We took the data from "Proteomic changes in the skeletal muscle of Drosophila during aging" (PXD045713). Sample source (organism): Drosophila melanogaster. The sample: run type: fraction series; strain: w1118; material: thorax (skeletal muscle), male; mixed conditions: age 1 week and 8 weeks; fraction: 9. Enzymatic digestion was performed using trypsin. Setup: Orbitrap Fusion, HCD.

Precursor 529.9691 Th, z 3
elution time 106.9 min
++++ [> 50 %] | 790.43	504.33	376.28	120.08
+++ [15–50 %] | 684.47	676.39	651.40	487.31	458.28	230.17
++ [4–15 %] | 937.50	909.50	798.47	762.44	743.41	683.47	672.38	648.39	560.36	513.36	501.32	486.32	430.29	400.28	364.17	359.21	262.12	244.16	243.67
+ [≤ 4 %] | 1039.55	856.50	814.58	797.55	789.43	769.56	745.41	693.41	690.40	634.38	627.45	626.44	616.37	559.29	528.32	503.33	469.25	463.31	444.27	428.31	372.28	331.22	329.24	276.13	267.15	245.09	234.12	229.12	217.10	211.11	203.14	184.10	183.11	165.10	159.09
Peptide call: (tmt)-EVAFNFFQK(tmt)
Match confidence: firm
PTMs: a TMT 6/10/11-plex tag on the N-terminus and a TMT 6/10/11-plex tag on K9
Calculated monoisotopic mass: 1586.8863 Da
Mass error: -0.5 ppm
Bond coverage: 7 of 8
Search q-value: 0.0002
Protein's organism: Drosophila melanogaster
Measured neutral mass: 1586.885 Da
Order not fixed by the main ion series: A3-F4
Interpreted peaks: 120.08 (immonium F) | 230.17 (tag ion) | 234.12 (FN-CO internal) | 244.16 (y2-NH3++) | 262.12 (FN internal) | 276.13 (FQ internal) | 331.22 (a1) | 359.21 (b1) | 376.28 (y1) | 430.29 (a2) | 458.28 (b2) | 486.32 (y2-H2O) | 487.31 (y2-NH3) | 501.32 (a3) | 504.33 (y2) | 634.38 (y3-NH3) | 648.39 (a4) | 651.40 (y3) | 676.39 (b4) | 762.44 (a5) | 790.43 (b5) | 798.47 (y4) | 909.50 (a6) | 937.50 (b6)